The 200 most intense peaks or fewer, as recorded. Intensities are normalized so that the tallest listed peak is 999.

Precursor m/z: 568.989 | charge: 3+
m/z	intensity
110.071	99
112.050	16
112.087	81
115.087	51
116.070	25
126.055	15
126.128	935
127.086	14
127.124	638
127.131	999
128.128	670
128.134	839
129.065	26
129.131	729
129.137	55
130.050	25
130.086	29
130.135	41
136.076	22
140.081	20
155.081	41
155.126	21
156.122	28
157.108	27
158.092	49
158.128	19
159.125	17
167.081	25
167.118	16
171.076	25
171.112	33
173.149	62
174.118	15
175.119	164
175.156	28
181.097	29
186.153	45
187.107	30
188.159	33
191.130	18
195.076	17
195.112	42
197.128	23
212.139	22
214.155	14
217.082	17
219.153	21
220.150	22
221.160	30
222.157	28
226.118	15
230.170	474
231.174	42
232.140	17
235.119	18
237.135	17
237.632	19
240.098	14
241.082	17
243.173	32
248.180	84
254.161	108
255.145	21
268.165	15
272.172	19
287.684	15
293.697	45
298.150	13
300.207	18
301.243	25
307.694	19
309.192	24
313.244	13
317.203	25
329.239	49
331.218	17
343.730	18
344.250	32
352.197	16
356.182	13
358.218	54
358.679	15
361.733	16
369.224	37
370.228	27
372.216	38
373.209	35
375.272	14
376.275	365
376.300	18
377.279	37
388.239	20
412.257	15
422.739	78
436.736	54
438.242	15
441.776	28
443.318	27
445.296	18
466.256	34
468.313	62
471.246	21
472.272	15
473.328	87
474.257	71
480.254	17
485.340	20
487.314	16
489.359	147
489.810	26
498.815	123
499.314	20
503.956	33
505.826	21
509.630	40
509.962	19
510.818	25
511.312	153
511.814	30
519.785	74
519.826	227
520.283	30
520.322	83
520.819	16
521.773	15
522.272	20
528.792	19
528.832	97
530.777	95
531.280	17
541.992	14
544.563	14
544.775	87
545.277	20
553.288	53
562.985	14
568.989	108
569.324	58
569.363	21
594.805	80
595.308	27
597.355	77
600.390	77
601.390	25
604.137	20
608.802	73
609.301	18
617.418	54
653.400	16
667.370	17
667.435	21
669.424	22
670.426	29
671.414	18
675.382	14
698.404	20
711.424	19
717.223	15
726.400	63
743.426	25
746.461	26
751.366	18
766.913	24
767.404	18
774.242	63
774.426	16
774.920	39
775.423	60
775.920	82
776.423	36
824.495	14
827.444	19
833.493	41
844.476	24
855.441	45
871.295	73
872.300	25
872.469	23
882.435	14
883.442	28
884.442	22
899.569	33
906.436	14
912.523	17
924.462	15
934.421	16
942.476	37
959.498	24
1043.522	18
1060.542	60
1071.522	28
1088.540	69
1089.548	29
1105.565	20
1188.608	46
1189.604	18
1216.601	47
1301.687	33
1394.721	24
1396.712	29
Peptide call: (tmt)-VRQ(deam)EESEQIK(tmt) (0.99)
Modifications: a TMT 6/10/11-plex tag on the N-terminus, deamidation on Q3 and a TMT 6/10/11-plex tag on K10
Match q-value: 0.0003
Organism: Homo sapiens
Precursor neutral mass: 1703.945 Da
Labelled peaks:
112.09  Imm-R-NH3
126.13  reporter ion
127.12  reporter ion
127.13  reporter ion
128.13  reporter ion
128.13  reporter ion
129.13  reporter ion
129.14  reporter ion
130.14  reporter ion
230.17  intact tag
231.17  intact tag M+1
243.17  b2 2+
301.24  a1
307.69  b3 2+
329.24  b1
372.22  b4 2+
376.28  y1
377.28  y1 M+1
436.74  b5 2+
468.31  b2-NH3
471.25  b6-H2O 2+
480.25  b6 2+
485.34  b2
489.36  y2
544.78  b7 2+
545.28  b7 2+ M+1
562.99  p-H2O 3+
568.99  p 3+
569.32  p 3+ M+1
597.36  b3-NH3
600.39  y3-NH3
601.39  y3-NH3 M+1
608.80  b8 2+
609.30  b8 2+ M+1
617.42  y3
726.40  b4-NH3
743.43  b4
746.46  y4
833.49  y5
844.48  a5
855.44  b5-NH3
872.47  b5
942.48  b6-NH3
959.50  b6
1060.54  a7
1071.52  b7-NH3
1088.54  b7
1089.55  b7 M+1
1188.61  a8
1189.60  a8 M+1
1216.60  b8

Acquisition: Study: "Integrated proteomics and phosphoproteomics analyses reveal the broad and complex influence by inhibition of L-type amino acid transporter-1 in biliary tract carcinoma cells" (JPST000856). Sample source (organism): Homo sapiens. Experimental condition: strain: HuCCT1; material: biliary tract cancer cells; extract: IMAC phosphopeptide enrichment. For digestion, trypsin was used. Acquisition instrument: Q Exactive.